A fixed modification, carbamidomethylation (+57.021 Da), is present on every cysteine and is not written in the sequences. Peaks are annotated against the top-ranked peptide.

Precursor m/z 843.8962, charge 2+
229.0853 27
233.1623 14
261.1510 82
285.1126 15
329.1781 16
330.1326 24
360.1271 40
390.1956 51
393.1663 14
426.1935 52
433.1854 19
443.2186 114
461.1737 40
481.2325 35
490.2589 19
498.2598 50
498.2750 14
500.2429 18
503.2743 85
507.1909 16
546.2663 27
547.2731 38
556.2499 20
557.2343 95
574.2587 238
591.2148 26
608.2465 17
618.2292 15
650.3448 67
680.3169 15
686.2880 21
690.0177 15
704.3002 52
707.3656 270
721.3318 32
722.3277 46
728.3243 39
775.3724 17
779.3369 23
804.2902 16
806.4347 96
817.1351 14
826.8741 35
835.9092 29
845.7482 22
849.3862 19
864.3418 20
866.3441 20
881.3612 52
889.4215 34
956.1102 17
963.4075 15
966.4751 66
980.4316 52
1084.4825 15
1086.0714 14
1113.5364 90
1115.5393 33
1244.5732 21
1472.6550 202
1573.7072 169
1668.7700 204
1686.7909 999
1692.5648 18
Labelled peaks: 261.1510 is y3, 329.1781 is b3, 390.1956 is y4, 426.1935 is b4-NH3, 443.2186 is b4, 503.2743 is y5, 546.2663 is a5, 556.2499 is b5-H2O, 557.2343 is b5-NH3, 574.2587 is b5, 650.3448 is y6, 704.3002 is b6-NH3, 707.3656 is y7, 721.3318 is b6, 728.3243 is y13-NH3++, 806.4347 is y8, 864.3418 is b7-NH3, 881.3612 is b7, 963.4075 is b8-NH3, 966.4751 is y9, 980.4316 is b8, 1113.5364 is y10, 1244.5732 is y11, 1472.6550 is y13, 1573.7072 is y14, 1686.7909 is precursor
Possible peptides:
1) ITNNMFCVGFLEGGK (high)
Elemental formula: C74H115N19O22S2
Mass error: -7.5 ppm
Explained intensity: 74%
Bonds covered: 12 of 14

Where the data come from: Digestion of the proteins employed trypsin.